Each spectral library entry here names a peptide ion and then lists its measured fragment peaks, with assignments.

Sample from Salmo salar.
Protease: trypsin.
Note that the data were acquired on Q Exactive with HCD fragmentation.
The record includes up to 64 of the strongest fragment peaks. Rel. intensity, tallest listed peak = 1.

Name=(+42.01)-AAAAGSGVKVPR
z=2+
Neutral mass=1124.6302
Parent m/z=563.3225
81.156 (0.02)
84.046 (0.04)
84.082 (0.21) = imm. K-NH3
86.097 (0.29)
86.234 (0.02)
87.056 (0.02)
92.360 (0.10)
92.365 (0.02)
101.071 (0.02)
104.054 (0.05)
110.072 (0.04)
115.087 (0.05)
123.601 (0.03)
129.103 (0.30)
132.102 (0.05)
133.043 (0.03)
136.076 (0.05)
173.599 (0.03)
175.119 (0.06) = y1+
185.092 (1.00) = b2+
185.165 (0.04)
228.134 (0.13) = a3+
255.145 (0.04) = y2-NH3+
256.129 (0.67) = b3+
264.372 (0.03)
272.171 (0.22) = y2+
327.165 (0.17) = b4+
370.334 (0.03)
371.239 (0.06) = y3+
371.731 (0.04) = y7++
384.186 (0.05) = b5+
391.237 (0.03) = y8-H2O++
400.243 (0.15) = y8++
435.760 (0.17) = y9++
471.280 (0.16) = y10++
480.199 (0.03)
482.308 (0.03) = y4-NH3+
499.333 (0.12) = y4+
506.798 (0.06) = y11++
655.423 (0.13) = y6+
742.453 (0.12) = y7+
799.475 (0.45) = y8+
870.518 (0.35) = y9+
941.551 (0.11) = y10+
How sure: confident, 99%